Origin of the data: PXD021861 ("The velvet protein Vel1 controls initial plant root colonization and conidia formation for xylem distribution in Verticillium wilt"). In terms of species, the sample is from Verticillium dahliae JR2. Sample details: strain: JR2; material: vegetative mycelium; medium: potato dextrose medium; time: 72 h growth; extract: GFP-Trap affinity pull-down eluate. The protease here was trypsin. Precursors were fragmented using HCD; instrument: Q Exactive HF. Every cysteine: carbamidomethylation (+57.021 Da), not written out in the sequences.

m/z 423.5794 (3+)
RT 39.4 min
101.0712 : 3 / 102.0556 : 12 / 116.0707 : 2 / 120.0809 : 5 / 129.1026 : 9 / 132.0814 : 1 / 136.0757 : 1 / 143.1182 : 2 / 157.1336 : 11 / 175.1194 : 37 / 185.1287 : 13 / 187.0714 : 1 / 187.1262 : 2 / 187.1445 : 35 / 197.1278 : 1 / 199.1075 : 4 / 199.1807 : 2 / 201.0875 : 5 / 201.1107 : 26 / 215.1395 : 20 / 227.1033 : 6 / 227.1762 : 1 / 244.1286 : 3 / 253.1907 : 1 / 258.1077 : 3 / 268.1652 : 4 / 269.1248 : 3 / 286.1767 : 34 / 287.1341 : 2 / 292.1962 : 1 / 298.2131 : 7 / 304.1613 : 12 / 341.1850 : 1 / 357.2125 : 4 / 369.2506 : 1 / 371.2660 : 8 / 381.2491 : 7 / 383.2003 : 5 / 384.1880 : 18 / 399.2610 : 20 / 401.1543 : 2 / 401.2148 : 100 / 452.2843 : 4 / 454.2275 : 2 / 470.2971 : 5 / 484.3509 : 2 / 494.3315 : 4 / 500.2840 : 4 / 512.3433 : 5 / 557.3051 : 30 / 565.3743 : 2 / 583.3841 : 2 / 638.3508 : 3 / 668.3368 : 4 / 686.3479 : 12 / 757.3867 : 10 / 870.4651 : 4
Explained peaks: 175.1194: y1+ +R, 304.1613: y2+ +E, 401.2148: y3+ +P, 201.1107: y3++, 500.2840: y4+ +V, 557.3051: y5+ +G, 686.3479: y6+ +E, 757.3867: y7+ +A, 870.4651: y8+ +I, 215.1395: b2+ +TI, 286.1767: b3+ +A, 399.2610: b4+ +I, 512.3433: b5+ +I, 583.3841: b6+ +A, 287.1341: y2-NH3+, 383.2003: y3-H2O+, 384.1880: y3-NH3+, 668.3368: y6-H2O+, 197.1278: b2-H2O+, 268.1652: b3-H2O+, 381.2491: b4-H2O+, 494.3315: b5-H2O+, 565.3743: b6-H2O+, 187.1445: a2+, 371.2660: a4+, 484.3509: a5+, 157.1336: internal IA-CO, 185.1287: internal IA, 187.0714: internal EG, 199.1075: internal PE-CO, 199.1807: internal II-CO, 201.0875: internal AE, 227.1033: internal PE, 227.1762: internal II, 258.1077: internal AEG, 298.2131: internal IAI, 369.2506: internal AIIA, 102.0556: E immonium
Suggested sequence: TIAIIAEGVPER
Conf.: confident, 99%
Elemental formula: C56H97N15O18 | Mass error: +2.2 ppm | Intensity explained: 90% | Source protein: ATP citrate synthase (BJF96_g365, A0A2J8D2Y1) | Protein's organism: Verticillium dahliae | Neutral mass: 1267.716 Da | Stretches of unproven order: T1-I2